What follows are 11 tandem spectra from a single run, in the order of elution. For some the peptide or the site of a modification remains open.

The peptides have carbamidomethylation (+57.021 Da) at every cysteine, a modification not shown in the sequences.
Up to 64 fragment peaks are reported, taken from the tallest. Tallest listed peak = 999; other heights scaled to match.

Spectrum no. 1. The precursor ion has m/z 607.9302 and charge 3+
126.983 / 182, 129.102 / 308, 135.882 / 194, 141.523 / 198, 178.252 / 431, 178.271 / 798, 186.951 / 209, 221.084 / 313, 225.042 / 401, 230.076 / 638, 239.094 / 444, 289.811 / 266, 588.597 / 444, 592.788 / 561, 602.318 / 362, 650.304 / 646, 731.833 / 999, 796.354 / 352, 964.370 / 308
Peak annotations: 230.076 b3+, 592.788 y9++, 650.304 y10++, 731.833 y11++, 796.354 y12++
Putative peptide: GGDEYDNHCGKEQRR at M+1, probability 0.90
Modifications: only the fixed ones
From protein: Cation-dependent mannose-6-phosphate receptor (M6pr, P24668)
Organism: Mus musculus

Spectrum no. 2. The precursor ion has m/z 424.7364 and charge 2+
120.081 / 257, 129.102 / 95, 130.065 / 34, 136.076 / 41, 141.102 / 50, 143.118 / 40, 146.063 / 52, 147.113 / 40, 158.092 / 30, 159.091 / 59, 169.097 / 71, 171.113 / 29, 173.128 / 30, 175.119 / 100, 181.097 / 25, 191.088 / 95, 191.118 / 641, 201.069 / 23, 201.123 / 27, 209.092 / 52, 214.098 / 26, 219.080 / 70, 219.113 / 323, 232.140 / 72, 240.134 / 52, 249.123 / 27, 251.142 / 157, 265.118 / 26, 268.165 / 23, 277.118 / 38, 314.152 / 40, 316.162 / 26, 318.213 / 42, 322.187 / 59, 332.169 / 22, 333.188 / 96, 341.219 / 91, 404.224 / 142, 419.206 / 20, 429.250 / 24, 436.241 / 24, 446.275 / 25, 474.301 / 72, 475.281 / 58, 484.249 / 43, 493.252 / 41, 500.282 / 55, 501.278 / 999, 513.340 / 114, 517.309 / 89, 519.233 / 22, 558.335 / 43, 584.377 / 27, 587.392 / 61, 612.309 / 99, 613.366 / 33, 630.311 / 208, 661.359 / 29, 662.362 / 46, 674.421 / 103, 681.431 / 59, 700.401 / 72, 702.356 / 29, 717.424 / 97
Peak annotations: 129.102 y1-H2O+, 147.113 y1+, 191.088 a2+, 201.069 b2-H2O+, 219.080 b2+, 314.152 b3-H2O+, 318.213 y2+, 429.250 y3-NH3+, 446.275 y3+, 500.282 y4-NH3+, 517.309 y4+, 613.366 y5-NH3+, 700.401 y6-NH3+, 702.356 b6+, 717.424 y6+
Putative peptide: MSLAQK[Carbamyl]K, probability 0.40

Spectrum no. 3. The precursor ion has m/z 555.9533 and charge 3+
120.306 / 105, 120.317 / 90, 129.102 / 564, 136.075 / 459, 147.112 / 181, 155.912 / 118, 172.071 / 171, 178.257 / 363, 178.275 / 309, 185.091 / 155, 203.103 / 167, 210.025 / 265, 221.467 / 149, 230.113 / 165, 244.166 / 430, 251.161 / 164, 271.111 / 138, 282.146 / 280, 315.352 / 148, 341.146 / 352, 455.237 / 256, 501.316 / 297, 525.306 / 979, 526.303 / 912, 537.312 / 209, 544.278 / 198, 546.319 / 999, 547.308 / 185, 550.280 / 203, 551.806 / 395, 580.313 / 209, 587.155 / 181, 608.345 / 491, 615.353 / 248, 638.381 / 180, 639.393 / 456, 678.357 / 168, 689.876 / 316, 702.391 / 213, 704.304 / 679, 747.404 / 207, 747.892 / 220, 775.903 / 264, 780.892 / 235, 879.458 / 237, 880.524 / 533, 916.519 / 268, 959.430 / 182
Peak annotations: 129.102 y1-H2O+, 136.075 imm(Y), 147.112 y1+, 172.071 b2+, 244.166 y2+, 251.161 y4++, 501.316 y4+, 551.806 y9++, 608.345 y10++, 689.876 y11++, 747.404 y12++, 775.903 y13++
Putative peptide: NGDYLCVKVDRTPK at M+1, probability 0.99
Modifications: only the fixed ones
From protein: Eukaryotic translation initiation factor 3 subunit B (Eif3b, Q8JZQ9)
Organism: Mus musculus

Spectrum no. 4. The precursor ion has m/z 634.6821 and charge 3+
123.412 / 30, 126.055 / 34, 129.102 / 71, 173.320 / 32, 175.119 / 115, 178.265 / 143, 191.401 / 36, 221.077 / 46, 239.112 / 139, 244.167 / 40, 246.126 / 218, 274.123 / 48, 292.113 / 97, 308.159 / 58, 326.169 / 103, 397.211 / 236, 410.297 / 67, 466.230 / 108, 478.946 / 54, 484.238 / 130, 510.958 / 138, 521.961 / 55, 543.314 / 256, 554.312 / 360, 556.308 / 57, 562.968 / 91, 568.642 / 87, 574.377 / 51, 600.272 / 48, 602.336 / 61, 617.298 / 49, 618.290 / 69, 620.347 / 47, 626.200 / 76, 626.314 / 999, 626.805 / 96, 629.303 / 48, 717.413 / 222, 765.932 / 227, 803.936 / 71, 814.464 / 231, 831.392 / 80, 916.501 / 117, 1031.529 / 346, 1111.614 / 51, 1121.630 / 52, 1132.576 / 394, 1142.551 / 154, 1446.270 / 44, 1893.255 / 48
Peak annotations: 175.119 y1+, 246.126 a2+, 274.123 b2+, 510.958 y14+++, 543.314 y15+++, 556.308 y10++, 620.347 y11++, 717.413 y13++, 765.932 y14++, 814.464 y15++, 1111.614 y10+
Putative peptide: CLPPPPKPPKEESGLVR at M+1, probability 0.90
Modifications: only the fixed ones
From protein: Large ribosomal subunit protein uL10m (Mrpl10, Q3TBW2)
Organism: Mus musculus

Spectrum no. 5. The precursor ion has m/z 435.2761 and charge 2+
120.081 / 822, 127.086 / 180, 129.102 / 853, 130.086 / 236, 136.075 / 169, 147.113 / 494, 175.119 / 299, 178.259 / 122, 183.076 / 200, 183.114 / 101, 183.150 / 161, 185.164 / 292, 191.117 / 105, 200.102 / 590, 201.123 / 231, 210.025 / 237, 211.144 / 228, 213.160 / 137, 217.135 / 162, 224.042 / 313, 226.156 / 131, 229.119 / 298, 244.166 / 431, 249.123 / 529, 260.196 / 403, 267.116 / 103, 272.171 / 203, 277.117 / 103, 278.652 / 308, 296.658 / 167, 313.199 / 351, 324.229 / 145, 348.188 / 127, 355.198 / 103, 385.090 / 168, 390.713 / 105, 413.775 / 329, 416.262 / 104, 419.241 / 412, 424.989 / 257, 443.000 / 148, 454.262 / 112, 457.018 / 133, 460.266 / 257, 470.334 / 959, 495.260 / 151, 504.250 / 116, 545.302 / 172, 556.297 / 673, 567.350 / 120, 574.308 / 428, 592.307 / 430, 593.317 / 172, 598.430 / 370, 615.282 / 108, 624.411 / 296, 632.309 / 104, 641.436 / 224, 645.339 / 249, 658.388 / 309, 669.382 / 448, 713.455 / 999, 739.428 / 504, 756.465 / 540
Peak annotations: 129.102 y1-H2O+, 130.086 y1-NH3+, 147.113 y1+, 201.123 a2+, 229.119 b2+, 260.196 y2+, 324.229 internal PIL, 470.334 y4+, 624.411 y5-NH3+, 641.436 y5+, 739.428 y6-NH3+, 756.465 y6+
Putative peptide: IDK[Carbamyl]PILK, probability 0.75; [Carbamyl]-IDKPILK, probability 0.15
Same sequence; the site is what is uncertain.
From protein: Large ribosomal subunit protein uL2 (Rpl8, P62918)
Organism: Mus musculus

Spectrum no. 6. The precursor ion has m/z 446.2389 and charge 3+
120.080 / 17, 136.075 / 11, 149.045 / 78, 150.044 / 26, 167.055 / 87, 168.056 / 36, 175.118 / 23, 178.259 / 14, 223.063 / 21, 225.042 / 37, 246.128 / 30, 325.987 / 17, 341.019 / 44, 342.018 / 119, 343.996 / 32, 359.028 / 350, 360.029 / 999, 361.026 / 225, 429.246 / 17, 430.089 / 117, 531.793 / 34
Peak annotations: 120.080 imm(F), 136.075 imm(Y), 175.118 y1+, 246.128 a2+, 531.793 y8++
Putative peptide: CIYNPLPFRR at M+1, probability 0.40

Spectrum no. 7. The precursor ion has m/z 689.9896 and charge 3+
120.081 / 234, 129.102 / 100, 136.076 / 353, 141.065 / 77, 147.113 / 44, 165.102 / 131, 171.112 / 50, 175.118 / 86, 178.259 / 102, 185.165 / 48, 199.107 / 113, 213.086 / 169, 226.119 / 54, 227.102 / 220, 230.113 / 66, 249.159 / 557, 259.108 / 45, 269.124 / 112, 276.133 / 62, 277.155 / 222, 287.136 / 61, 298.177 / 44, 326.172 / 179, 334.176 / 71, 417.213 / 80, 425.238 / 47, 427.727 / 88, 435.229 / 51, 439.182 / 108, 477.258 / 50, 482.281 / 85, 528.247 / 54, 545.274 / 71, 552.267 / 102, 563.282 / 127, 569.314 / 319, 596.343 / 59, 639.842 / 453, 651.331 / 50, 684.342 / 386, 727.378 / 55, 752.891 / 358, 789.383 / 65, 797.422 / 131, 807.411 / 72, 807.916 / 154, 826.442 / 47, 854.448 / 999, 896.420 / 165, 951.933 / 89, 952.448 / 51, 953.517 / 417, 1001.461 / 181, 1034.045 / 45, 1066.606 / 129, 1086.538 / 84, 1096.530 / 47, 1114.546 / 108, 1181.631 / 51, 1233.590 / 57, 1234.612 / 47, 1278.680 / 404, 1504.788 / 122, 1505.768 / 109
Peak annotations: 120.081 imm(F), 129.102 y1-H2O+, 136.076 imm(Y), 147.113 y1+, 259.108 b2-NH3+, 276.133 b2+, 596.343 y5+, 727.378 y6+, 826.442 y7+, 896.420 y15++, 951.933 b16-H2O++, 1086.538 y9+, 1233.590 y10+
Putative peptide: FQDADEKFMEVMYGTKK at M+1, probability 0.90
Modifications: none
From protein: Endothelin-converting enzyme 1 (Ece1, Q4PZA2)
Organism: Mus musculus

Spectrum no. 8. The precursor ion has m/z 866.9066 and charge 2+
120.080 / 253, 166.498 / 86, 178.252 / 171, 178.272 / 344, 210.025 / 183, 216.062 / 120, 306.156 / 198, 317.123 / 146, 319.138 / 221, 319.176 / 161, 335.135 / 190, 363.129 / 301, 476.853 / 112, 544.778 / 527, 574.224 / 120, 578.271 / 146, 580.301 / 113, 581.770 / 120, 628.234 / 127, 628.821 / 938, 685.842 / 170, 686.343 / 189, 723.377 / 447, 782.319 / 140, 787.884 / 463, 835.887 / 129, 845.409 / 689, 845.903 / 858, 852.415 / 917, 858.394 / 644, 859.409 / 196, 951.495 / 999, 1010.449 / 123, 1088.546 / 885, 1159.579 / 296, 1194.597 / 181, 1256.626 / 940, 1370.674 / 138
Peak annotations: 120.080 imm(F), 216.062 b2+, 306.156 internal PAH, 319.138 internal GFN, 319.176 y3+, 335.135 a3+, 363.129 b3+, 544.778 y10++, 574.224 b5+, 580.301 y11++, 628.234 b6-NH3+, 628.821 y12++, 685.842 y13++, 686.343 y13++ 13C, 723.377 y7+, 782.319 b7+, 787.884 y15++, 852.415 y8+, 858.394 precursor-NH3++, 951.495 y9+, 1088.546 y10+, 1159.579 y11+, 1256.626 y12+, 1370.674 y13+
Putative peptide: [Carbamyl]-DGFNPAHVEAGLYGSR, probability 0.80

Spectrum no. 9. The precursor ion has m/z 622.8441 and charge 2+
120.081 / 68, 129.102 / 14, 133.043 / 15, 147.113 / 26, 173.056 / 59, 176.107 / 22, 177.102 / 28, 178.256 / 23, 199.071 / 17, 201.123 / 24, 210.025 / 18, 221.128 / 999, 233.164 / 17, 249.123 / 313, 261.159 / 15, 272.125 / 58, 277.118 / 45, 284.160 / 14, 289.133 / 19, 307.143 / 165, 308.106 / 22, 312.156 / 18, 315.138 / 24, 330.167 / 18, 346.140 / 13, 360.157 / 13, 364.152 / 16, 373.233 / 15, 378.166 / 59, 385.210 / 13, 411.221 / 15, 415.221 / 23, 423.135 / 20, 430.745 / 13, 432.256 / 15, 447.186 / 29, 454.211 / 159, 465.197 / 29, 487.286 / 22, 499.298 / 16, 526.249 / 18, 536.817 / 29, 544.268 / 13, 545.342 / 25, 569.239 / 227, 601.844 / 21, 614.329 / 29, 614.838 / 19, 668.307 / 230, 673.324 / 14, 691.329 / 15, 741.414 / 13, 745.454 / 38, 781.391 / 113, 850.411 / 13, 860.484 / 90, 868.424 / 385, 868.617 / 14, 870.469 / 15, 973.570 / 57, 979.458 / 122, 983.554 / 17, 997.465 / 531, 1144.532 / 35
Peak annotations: 173.056 b1+, 272.125 b2+, 373.233 y6++, 385.210 b3+, 430.745 y7++, 432.256 y3+, 487.286 y8++, 536.817 y9++, 545.342 y4+, 614.329 precursor-NH3++, 745.454 y6+, 860.484 y7+, 973.570 y8+
Putative peptide: [Carbamyl]-EVIDSIIKER, probability 0.40

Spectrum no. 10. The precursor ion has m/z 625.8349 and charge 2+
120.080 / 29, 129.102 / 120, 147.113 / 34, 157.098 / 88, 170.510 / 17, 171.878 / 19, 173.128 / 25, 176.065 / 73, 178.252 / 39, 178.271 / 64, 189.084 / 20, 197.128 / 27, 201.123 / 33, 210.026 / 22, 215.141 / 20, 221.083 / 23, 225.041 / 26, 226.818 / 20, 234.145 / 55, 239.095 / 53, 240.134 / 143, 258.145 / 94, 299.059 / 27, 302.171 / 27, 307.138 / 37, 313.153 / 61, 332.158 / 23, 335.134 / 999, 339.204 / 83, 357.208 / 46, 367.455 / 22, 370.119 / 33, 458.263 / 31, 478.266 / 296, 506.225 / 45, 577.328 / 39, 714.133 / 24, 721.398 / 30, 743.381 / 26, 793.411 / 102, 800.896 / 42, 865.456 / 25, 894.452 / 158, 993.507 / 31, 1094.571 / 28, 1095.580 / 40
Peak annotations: 120.080 imm(F), 129.102 a1+, 147.113 y1+, 157.098 b1+, 173.128 internal TV-CO, 197.128 internal VP, 201.123 internal TV, 234.145 y2+, 240.134 b2-H2O+, 258.145 b2+, 302.171 internal TVT, 332.158 internal PFS, 339.204 b3-H2O+, 357.208 b3+, 458.263 b4+, 478.266 y4+, 577.328 y5+, 793.411 y7+, 894.452 y8+, 993.507 y9+, 1094.571 y10+
Putative peptide: [Carbamyl]-ITVTSEVPFSK, probability 0.90
Modifications: carbamylation on the N-terminus
From protein: Large ribosomal subunit protein eL22 (Rpl22, P67984)
Organism: Mus musculus

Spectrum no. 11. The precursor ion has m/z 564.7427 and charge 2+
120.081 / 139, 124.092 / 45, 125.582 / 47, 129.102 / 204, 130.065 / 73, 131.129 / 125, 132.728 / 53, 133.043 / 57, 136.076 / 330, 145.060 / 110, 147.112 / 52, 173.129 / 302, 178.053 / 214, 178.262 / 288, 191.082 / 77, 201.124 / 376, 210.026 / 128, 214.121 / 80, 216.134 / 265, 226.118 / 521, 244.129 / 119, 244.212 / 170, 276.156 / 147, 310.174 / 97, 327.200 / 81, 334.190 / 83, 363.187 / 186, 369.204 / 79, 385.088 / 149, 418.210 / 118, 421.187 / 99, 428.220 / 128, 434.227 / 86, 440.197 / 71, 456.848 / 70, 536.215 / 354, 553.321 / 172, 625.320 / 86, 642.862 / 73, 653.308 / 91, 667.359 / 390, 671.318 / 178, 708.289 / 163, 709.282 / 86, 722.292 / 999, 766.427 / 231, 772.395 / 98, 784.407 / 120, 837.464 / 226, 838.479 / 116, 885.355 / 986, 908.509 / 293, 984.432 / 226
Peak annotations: 136.076 imm(Y), 145.060 b1+, 216.134 a2+, 226.118 b2-H2O+, 244.129 b2+, 421.187 y3+, 536.215 y4+, 708.289 b5+, 722.292 y5+, 885.355 y6+, 984.432 y7+
Putative peptide: [Carbamyl]-TVYWDRDM, probability 0.90
Modifications: carbamylation on the N-terminus
From protein: Beta-2-microglobulin (B2m, P01887)
Organism: Mus musculus

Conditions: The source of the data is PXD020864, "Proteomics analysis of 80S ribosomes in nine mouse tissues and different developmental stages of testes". This one is from Mus musculus. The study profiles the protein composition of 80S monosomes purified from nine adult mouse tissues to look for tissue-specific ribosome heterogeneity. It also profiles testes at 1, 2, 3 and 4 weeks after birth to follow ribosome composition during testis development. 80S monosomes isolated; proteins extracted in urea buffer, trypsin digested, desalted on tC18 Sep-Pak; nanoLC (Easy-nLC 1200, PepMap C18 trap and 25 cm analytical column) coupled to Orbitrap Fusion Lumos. Sample details: material: liver; time: adult; extract: 80S ribosome (monosome) proteins. Peptides were produced with trypsin as the protease. Acquisition: HCD on Orbitrap Fusion Lumos.